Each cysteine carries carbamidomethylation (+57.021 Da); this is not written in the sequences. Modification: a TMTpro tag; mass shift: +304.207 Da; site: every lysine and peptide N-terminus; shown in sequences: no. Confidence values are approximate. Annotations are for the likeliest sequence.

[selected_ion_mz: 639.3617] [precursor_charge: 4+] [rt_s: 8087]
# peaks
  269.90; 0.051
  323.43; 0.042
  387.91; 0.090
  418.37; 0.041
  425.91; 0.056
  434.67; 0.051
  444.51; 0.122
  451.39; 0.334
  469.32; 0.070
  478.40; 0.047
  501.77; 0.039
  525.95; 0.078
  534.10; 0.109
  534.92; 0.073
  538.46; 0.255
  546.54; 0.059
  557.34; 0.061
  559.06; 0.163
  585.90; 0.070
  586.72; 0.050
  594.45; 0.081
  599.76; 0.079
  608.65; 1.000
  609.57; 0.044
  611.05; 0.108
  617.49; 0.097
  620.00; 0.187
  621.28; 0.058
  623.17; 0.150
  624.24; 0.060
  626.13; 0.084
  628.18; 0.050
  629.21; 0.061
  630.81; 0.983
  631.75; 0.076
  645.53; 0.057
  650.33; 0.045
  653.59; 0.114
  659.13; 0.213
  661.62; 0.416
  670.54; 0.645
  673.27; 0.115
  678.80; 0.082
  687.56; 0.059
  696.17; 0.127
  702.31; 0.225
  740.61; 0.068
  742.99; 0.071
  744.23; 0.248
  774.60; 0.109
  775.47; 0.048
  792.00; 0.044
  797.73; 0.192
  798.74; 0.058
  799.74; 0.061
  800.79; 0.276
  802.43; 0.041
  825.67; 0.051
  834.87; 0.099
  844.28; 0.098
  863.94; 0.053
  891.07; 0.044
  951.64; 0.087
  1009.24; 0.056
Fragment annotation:
ion	m/z
y1	451.39
y2	538.46
y3	653.59
y4	740.61
y9++	620.00
y10++	670.54
y13++	834.87
y14++	891.07
b1	418.37
b2	546.54
b3	645.53
b4	774.60
b5++	444.51
b7++	559.06
b8++	608.65
b9++	659.13
b10++	687.56
b11++	744.23
b12++	800.79
b13++	844.28
b15++	951.64
b16++	1009.24
y9-H2O++	611.05
y10-H2O++	661.62
a3	617.49
b4 M+1	775.47
Peptide call: LQVELDNVTGLLSQSDSK
Assignment confidence: high, 99%
Intensity explained: 57%; Taxon: Homo sapiens; Measured neutral mass: 2553.418 Da

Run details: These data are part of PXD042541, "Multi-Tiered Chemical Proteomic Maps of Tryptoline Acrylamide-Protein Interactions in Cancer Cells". Organism(s): Homo sapiens. The sample: strain: Ramos; material: cells. The peptides come from proteins digested with trypsin. The technique used to fragment the peptides was CID. Expect fragment mass errors of up to 0.5 m/z.